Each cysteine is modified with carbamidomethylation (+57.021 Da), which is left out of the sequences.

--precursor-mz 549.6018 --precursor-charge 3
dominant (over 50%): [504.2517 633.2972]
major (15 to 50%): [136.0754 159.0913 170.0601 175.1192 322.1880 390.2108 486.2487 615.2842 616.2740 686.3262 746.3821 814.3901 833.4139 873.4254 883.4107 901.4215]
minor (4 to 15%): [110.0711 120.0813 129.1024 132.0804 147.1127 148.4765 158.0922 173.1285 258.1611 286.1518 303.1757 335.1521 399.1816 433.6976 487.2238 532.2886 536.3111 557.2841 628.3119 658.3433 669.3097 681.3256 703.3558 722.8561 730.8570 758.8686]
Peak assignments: 158.0922 y1-NH3; 159.0913 immonium W; 175.1192 y1; 258.1611 a2; 286.1518 b2; 303.1757 y2; 335.1521 b5-NH3++; 390.2108 y3; 399.1816 b6-NH3++; 486.2487 y4-H2O; 487.2238 y4-NH3; 504.2517 y4; 557.2841 b4; 615.2842 y5-H2O; 616.2740 y5-NH3; 633.2972 y5; 681.3256 y11++; 686.3262 b5; 730.8570 y12++; 746.3821 y6; 814.3901 b6; 833.4139 y7; 873.4254 a7; 883.4107 b7-H2O; 901.4215 b7
Likeliest peptide: WVRDEQSLENSQR [very strong, 99%]
Mods: none | Chemical formula: C68H107N23O25 | Explained intensity: 74% | Bonds covered: 11 of 12 | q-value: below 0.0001 | Precursor neutral mass: 1645.784 Da | Order not shown by the fragments: R3-D4

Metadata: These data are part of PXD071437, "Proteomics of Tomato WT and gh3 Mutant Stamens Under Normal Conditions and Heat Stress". This one is from Solanum lycopersicum. Conditions of this sample: strain: Micro-Tom; material: stamens from 10 mm floral buds. Cleavage enzyme: trypsin. Data were collected on Q Exactive.